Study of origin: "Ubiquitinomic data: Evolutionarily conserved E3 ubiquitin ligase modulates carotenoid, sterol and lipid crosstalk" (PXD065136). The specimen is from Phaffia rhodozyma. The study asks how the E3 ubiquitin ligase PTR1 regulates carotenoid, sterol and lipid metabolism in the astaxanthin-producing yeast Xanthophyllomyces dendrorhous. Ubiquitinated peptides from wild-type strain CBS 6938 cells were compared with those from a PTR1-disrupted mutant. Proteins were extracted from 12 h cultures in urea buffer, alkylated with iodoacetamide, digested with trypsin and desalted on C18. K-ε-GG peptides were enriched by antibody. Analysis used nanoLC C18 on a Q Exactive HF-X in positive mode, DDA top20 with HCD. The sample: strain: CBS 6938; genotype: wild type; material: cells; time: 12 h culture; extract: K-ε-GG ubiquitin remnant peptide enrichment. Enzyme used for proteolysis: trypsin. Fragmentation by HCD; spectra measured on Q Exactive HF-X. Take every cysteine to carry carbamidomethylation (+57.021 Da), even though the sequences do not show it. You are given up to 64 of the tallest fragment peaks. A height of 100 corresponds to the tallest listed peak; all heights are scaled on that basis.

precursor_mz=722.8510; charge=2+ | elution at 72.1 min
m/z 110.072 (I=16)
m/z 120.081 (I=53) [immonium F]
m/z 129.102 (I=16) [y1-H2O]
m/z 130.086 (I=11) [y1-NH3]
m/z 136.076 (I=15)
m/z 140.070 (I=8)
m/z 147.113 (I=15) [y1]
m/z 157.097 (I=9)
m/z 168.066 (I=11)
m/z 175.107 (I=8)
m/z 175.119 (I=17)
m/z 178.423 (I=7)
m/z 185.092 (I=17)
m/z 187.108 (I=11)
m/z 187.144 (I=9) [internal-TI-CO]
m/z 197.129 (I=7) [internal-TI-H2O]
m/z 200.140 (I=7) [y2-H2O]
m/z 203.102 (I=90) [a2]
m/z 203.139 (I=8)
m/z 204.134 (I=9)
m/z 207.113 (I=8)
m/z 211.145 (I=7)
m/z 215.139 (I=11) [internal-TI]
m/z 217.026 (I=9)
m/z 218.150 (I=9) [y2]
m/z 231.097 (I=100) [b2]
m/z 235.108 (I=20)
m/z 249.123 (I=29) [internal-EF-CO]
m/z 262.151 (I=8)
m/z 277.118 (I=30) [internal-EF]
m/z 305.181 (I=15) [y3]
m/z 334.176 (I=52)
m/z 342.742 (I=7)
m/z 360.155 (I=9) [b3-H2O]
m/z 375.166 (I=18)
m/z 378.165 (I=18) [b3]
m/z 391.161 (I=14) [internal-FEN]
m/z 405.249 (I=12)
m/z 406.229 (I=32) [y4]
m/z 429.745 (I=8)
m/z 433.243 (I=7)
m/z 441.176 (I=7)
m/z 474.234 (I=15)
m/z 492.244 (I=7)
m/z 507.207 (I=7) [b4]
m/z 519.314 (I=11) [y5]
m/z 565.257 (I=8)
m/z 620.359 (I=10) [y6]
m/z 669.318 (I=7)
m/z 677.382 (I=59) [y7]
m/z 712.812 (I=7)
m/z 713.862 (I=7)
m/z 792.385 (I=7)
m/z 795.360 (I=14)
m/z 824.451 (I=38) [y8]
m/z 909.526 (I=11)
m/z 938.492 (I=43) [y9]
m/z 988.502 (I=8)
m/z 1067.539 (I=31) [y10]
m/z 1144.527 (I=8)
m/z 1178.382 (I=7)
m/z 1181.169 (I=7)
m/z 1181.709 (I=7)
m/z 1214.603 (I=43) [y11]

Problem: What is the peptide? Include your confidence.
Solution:
1. TEFENFGTITSAK - very high

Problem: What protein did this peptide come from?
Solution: Polyadenylate-binding protein (A0A0F7SJR2), residues 324 to 336.